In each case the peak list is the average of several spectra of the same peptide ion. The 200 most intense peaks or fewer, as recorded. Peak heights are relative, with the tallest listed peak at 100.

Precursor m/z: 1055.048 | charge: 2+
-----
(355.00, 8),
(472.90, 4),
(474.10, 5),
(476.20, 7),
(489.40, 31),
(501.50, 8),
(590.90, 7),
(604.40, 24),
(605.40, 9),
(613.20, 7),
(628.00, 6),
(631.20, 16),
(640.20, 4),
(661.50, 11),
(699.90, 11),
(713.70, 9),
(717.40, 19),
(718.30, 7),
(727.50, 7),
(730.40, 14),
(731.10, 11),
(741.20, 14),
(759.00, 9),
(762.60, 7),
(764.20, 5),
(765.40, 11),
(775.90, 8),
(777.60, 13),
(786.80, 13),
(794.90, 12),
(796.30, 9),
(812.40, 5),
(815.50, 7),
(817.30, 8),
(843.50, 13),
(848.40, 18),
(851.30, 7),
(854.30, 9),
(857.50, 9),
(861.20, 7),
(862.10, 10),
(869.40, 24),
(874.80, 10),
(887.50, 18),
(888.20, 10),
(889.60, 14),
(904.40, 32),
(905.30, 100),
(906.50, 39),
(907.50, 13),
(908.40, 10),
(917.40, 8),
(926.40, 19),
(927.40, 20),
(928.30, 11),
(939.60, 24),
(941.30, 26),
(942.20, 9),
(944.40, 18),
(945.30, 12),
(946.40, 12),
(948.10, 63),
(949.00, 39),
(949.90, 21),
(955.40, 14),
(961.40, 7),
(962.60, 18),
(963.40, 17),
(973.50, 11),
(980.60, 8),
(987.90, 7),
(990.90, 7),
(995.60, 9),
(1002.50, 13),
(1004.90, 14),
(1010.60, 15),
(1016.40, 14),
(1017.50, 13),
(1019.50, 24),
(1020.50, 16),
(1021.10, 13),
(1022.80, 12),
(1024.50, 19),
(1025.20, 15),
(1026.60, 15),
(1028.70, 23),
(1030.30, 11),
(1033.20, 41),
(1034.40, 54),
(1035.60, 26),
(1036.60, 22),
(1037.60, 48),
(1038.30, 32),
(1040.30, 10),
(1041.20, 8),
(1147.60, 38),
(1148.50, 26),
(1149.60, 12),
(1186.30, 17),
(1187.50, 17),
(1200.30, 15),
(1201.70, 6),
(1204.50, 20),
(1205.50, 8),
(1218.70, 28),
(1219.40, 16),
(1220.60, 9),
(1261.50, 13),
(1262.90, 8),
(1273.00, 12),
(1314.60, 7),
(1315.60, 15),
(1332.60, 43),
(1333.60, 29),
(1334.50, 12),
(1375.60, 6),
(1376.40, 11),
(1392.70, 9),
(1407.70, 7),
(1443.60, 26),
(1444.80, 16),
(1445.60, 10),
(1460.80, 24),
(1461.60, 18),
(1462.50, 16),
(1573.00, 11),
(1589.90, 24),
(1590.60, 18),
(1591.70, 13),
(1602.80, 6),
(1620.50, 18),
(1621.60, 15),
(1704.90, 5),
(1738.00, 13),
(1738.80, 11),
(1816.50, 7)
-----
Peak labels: 489.40 [y4], 604.40 [y5], 605.40 [y5 isotope], 631.20 [b6-H2O], 717.40 [y6], 718.30 [y6 isotope], 731.10 [y13^2], 848.40 [y7], 887.50 [y8-H2O], 904.40 [y16^2], 905.30 [y8], 944.40 [b9-H2O], 945.30 [b9-H2O isotope], 948.10 [y17^2], 962.60 [b9], 1034.40 [y9], 1035.60 [y9 isotope], 1147.60 [y10], 1148.50 [y10 isotope], 1201.70 [y11-NH3], 1204.50 [b11], 1205.50 [b11 isotope], 1218.70 [y11], 1261.50 [b12], 1314.60 [y12-H2O], 1332.60 [y12], 1333.60 [y12 isotope], 1375.60 [b13-NH3], 1392.70 [b13], 1460.80 [y13], 1589.90 [y14], 1602.80 [b15-H2O], 1704.90 [b16-NH3]
Assignment: TLSAFEQNALEGMLDTLKK
Probability correct: 99%
Elemental formula: C92H153N23O31S
Calculated monoisotopic mass: 2108.0824 Da
Intensity explained: 36%
Order taken from the database: T1-L2, A4-F5, T16-K19

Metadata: Organism(s): Escherichia coli. Fragmentation: CID. The fragment scans are low resolution (about ±0.5 m/z).